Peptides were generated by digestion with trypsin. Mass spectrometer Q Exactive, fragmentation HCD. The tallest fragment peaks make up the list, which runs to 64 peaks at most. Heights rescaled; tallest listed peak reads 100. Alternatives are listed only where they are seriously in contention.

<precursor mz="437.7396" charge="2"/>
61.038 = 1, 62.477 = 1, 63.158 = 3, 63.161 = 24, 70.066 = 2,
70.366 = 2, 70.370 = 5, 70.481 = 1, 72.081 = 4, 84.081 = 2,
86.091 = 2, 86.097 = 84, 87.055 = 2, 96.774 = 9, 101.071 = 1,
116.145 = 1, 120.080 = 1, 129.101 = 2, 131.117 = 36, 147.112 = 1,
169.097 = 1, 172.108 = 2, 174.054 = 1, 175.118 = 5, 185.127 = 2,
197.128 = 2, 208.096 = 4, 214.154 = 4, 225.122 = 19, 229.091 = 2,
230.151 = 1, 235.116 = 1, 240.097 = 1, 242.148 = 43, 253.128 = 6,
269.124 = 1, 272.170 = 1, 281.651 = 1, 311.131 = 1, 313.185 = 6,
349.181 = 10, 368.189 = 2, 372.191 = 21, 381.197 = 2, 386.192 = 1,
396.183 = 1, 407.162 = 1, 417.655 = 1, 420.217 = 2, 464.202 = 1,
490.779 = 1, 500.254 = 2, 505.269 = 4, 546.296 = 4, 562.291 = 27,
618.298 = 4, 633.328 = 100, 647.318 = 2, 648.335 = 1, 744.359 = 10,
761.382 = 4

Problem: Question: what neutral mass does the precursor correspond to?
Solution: 873.465 Da, calculated as (m/z − 1.00728) × 2.

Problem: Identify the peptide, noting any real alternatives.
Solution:
1) LQAGGVSSR (confident, 98%)

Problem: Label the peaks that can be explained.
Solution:
* 72.081 = immonium V
* 86.097 = immonium L/I
* 101.071 = immonium Q
* 175.118 = y1
* 214.154 = a2
* 225.122 = b2-NH3
* 242.148 = b2
* 281.651 = y6 2+
* 313.185 = b3
* 349.181 = y3
* 372.191 = y8-H2O 2+
* 381.197 = y8 2+
* 505.269 = y5
* 562.291 = y6
* 633.328 = y7
* 744.359 = y8-NH3
* 761.382 = y8